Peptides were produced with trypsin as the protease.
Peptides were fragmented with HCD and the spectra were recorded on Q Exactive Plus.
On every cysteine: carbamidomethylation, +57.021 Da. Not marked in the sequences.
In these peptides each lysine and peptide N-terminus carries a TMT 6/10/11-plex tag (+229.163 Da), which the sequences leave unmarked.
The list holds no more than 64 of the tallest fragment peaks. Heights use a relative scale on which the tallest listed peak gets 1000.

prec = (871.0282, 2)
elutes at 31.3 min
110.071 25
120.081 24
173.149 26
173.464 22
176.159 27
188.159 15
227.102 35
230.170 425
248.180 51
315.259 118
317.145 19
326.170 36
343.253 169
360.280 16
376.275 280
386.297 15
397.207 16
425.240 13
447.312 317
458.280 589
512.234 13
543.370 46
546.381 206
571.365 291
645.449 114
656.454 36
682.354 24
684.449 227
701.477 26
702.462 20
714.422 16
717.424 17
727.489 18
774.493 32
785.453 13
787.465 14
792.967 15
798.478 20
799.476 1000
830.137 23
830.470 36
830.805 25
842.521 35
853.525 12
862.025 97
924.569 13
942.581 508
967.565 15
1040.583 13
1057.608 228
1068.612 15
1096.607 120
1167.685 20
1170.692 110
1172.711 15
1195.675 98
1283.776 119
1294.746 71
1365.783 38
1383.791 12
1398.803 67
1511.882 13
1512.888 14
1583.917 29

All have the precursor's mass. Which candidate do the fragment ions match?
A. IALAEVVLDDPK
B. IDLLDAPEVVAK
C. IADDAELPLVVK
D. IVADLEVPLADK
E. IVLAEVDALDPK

Answer: B, IDLLDAPEVVAK. How many b and y ions does each candidate match? 4 for A, 20 for B, 4 for C, 4 for D and 4 for E.

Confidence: 98%
Labelled peaks: {"y1+": 376.275, "y2+": 447.312, "y3+": 546.381, "y4+": 645.449, "y5+": 774.493, "y7+": 942.581, "y8+": 1057.608, "y9+": 1170.692, "y10+": 1283.776, "y11+": 1398.803, "b1+": 343.253, "b2+": 458.280, "b3+": 571.365, "b4+": 684.449, "b5+": 799.476, "b7+": 967.565, "b8+": 1096.607, "b9+": 1195.675, "b10+": 1294.746, "b11+": 1365.783, "y6-H2O+": 853.525, "y7-H2O+": 924.569, "y8-NH3+": 1040.583, "a1+": 315.259, "a3+": 543.370, "a4+": 656.454, "a8+": 1068.612, "a9+": 1167.685, "precursor-H2O++": 862.025, "int(PE)": 227.102, "int(PEV)": 326.170, "int(LDAP)": 397.207, "int(PEVV)": 425.240, "cleaved tag": 230.170}